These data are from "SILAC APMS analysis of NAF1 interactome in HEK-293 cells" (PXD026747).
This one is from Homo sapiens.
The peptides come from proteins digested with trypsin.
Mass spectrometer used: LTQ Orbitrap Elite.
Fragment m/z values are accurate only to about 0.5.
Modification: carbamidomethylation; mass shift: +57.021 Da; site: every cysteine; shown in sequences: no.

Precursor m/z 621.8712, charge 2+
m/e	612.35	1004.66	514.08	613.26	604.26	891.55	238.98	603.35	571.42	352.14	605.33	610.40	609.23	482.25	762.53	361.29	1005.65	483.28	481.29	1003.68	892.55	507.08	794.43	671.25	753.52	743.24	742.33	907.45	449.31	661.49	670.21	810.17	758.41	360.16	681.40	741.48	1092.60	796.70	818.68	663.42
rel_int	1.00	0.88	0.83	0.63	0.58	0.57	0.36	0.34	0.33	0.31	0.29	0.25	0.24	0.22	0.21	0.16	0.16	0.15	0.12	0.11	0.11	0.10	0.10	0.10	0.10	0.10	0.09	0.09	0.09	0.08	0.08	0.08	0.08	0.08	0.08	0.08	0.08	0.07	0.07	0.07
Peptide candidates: {"THIETVINALK[Label:2H(4)]": 0.99}
Precursor error: -0.2 ppm
Explained intensity: 37%
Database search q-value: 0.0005
From protein: AP-2 complex subunit alpha-2 (AP2A2, O94973)
Organism: Homo sapiens
Stretches of unproven order: N8-L10
Annotation:
b2	238.98
b3	352.14
y4	449.31
b4	481.29
y10 2+	571.42
y6	661.49
b6-H2O	663.42
b6	681.40
y7	762.53
b7	794.43
y8	891.55
y8 isotope	892.55
y9	1004.66
y9 isotope	1005.65
b10	1092.60